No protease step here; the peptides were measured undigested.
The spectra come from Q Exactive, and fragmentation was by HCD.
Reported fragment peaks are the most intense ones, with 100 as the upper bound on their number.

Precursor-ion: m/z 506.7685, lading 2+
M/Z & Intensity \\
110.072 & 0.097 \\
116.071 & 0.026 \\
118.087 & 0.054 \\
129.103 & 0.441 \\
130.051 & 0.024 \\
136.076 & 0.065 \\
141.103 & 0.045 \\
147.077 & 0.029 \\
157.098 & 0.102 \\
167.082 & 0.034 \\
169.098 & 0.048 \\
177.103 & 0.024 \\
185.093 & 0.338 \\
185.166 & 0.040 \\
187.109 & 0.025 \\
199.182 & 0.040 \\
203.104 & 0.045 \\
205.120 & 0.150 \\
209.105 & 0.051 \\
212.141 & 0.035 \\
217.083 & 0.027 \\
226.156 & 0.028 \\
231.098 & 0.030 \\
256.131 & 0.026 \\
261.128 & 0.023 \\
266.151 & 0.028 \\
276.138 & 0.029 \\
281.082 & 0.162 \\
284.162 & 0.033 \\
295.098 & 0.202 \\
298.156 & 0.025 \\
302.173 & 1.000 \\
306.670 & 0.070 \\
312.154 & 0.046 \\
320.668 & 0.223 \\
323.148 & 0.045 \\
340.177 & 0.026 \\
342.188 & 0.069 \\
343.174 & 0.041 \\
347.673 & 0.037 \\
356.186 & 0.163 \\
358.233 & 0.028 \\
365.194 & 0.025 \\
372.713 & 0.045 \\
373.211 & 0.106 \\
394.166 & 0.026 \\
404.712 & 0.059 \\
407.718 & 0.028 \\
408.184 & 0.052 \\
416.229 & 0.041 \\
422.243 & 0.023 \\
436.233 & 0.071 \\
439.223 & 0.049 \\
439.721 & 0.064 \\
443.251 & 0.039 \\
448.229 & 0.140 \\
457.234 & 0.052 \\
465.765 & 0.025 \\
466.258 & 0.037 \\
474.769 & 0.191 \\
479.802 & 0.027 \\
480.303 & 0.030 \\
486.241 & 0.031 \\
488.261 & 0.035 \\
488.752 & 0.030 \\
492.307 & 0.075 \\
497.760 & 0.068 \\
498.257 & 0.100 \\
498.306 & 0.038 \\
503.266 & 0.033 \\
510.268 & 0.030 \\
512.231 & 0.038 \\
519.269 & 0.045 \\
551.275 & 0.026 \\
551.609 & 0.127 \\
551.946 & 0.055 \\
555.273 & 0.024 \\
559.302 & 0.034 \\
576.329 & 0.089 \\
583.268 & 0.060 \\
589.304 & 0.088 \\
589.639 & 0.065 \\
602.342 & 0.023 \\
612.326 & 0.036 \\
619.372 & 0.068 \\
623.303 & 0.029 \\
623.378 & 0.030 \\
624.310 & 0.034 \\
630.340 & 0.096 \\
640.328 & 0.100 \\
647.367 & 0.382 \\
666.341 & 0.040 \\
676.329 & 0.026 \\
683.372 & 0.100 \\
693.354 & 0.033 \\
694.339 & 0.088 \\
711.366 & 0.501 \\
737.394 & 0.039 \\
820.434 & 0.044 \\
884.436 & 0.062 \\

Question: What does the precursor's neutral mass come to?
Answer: Take the m/z, subtract 1.00728, multiply what remains by 2, and you get 1011.522 Da.

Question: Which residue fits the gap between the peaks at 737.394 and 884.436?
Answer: The observed gap, 147.042, agrees with the residue mass of methionine (M) with oxidation, 147.035.

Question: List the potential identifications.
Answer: KM(+15.99)LNHAPSV
Confidence: very strong
Not ruled out: n/a

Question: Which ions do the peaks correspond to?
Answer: 118.09 -> y1 | 205.12 -> y2 | 302.17 -> y3 | 373.21 -> y4 | 510.27 -> y5 | 624.31 -> y6 | 737.39 -> y7 | 884.44 -> y8 | 276.14 -> b2 | 503.27 -> b4 | 640.33 -> b5 | 320.67 -> b5++ | 711.37 -> b6 | 356.19 -> b6++ | 404.71 -> b7++ | 448.23 -> b8++ | 187.11 -> y2-H2O | 284.16 -> y3-H2O | 820.43 -> y8-CH4SO | 212.14 -> b2-CH4SO | 486.24 -> b4-NH3 | 576.33 -> b5-CH4SO | 623.30 -> b5-NH3 | 312.15 -> b5-NH3++ | 647.37 -> b6-CH4SO | 693.35 -> b6-H2O | 694.34 -> b6-NH3 | 347.67 -> b6-NH3++ | 439.22 -> b8-H2O++ | 439.72 -> b8-NH3++ | 683.37 -> a6 | 474.77 -> parent-CH4SO++ | 497.76 -> parent-H2O++ | 498.26 -> parent-NH3++ | 141.10 -> int. AP-CO | 157.10 -> int. PS-CO | 167.08 -> int. PS-H2O | 169.10 -> int. AP | 185.09 -> int. PS | 209.11 -> int. HA | 256.13 -> int. APS | 261.13 -> int. M(+15.99)L | 323.15 -> int. NHA | 365.19 -> int. LNH | 436.23 -> int. LNHA | 512.23 -> int. M(+15.99)LNH | 110.07 -> imm H

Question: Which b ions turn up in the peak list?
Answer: b2, b4, b5, b6, b7 and b8.

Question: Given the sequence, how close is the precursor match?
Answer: The computed m/z is 506.7659; the error is therefore +5.2 ppm.

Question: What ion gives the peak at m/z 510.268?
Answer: Assignment for m/z 510.268: y5, i.e. the last 5 residues (HAPSV), charge 1+.

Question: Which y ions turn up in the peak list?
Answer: y1, y2, y3, y4, y5, y6, y7 and y8.